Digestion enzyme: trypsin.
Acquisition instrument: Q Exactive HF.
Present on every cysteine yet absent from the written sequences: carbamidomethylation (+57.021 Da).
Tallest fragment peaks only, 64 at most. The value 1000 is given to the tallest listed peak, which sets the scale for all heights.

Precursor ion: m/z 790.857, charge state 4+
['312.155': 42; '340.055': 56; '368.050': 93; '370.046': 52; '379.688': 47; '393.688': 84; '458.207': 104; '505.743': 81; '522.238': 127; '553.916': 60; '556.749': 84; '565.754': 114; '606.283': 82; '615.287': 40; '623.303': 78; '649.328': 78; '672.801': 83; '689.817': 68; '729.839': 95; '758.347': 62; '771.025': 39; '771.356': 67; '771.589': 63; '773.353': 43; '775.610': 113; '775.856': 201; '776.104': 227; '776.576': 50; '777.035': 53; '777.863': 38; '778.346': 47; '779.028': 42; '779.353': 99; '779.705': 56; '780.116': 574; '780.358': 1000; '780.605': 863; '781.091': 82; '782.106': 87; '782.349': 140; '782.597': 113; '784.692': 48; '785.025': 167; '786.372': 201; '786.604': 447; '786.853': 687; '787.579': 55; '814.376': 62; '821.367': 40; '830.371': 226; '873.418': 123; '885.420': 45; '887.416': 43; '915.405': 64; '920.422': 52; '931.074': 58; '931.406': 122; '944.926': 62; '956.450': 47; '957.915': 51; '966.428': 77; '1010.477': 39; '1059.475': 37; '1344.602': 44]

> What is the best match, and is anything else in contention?
GRQGSHYEQSVDR[Deamidated]SGHSGSHHSHTTSQGR (prob. 90%)

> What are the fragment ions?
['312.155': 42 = b6++; '340.055': 56 = unassigned; '368.050': 93 = unassigned; '370.046': 52 = unassigned; '379.688': 47 = unassigned; '393.688': 84 = b7++; '458.207': 104 = b8++; '505.743': 81 = y9++; '522.238': 127 = b9++; '553.916': 60 = y16+++; '556.749': 84 = b10-H2O++; '565.754': 114 = b10++; '606.283': 82 = y17+++; '615.287': 40 = b11++; '623.303': 78 = b6; '649.328': 78 = y6; '672.801': 83 = b12++; '689.817': 68 = y13++; '729.839': 95 = unassigned; '758.347': 62 = y14++; '771.025': 39 = unassigned; '771.356': 67 = unassigned; '771.589': 63 = unassigned; '773.353': 43 = unassigned; '775.610': 113 = unassigned; '775.856': 201 = unassigned; '776.104': 227 = unassigned; '776.576': 50 = unassigned; '777.035': 53 = unassigned; '777.863': 38 = unassigned; '778.346': 47 = y15-NH3++; '779.028': 42 = unassigned; '779.353': 99 = unassigned; '779.705': 56 = unassigned; '780.116': 574 = unassigned; '780.358': 1000 = unassigned; '780.605': 863 = unassigned; '781.091': 82 = unassigned; '782.106': 87 = unassigned; '782.349': 140 = unassigned; '782.597': 113 = unassigned; '784.692': 48 = unassigned; '785.025': 167 = unassigned; '786.372': 201 = b7; '786.604': 447 = prec-NH3++++; '786.853': 687 = y15++; '787.579': 55 = unassigned; '814.376': 62 = unassigned; '821.367': 40 = y16-H2O++; '830.371': 226 = y16++; '873.418': 123 = y8; '885.420': 45 = unassigned; '887.416': 43 = a8; '915.405': 64 = b8; '920.422': 52 = unassigned; '931.074': 58 = unassigned; '931.406': 122 = unassigned; '944.926': 62 = unassigned; '956.450': 47 = unassigned; '957.915': 51 = y18-NH3++; '966.428': 77 = y18++; '1010.477': 39 = y9; '1059.475': 37 = y20++; '1344.602': 44 = b12]

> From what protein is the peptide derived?
Filaggrin (FLG, P20930), residues 3444 to 3472.

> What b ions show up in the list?
b6, b7, b8, b9, b10, b11 and b12.